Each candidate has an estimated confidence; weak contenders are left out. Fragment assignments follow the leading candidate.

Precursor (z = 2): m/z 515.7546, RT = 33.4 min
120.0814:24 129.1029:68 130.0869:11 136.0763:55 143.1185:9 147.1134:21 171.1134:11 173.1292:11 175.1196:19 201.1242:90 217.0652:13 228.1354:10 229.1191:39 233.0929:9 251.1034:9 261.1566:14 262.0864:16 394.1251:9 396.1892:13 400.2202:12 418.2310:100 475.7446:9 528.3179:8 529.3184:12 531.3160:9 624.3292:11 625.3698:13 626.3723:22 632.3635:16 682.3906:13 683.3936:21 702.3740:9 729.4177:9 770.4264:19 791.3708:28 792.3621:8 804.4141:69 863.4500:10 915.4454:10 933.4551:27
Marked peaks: 129.1029 (y1-18); 130.0869 (y1-17); 147.1134 (y1); 261.1566 (y3); 262.0864 (b2); 528.3179 (y6); 625.3698 (y7); 682.3906 (y8)
Peptide call: M[Oxidation]NSGPPGLGGK
Chance of being right: 90%
Modified residues: oxidation on M1; Calculated mass: 1029.4913 Da; Explained intensity: 18%; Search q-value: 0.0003; Protein match: Ribosome biogenesis regulatory protein homolog (RRS1, Q15050); Location: 342-352

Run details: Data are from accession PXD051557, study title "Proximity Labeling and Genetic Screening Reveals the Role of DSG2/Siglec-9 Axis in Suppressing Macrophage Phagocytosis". The sample originates from Homo sapiens. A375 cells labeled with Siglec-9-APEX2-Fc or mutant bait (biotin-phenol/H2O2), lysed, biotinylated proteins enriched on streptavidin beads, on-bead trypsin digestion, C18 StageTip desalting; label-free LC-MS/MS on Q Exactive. Sample details: strain: A375 melanoma cell line; material: cells; extract: streptavidin enrichment of biotinylated proteins. Protein digestion was performed with trypsin. Fragmentation by HCD; spectra measured on Q Exactive.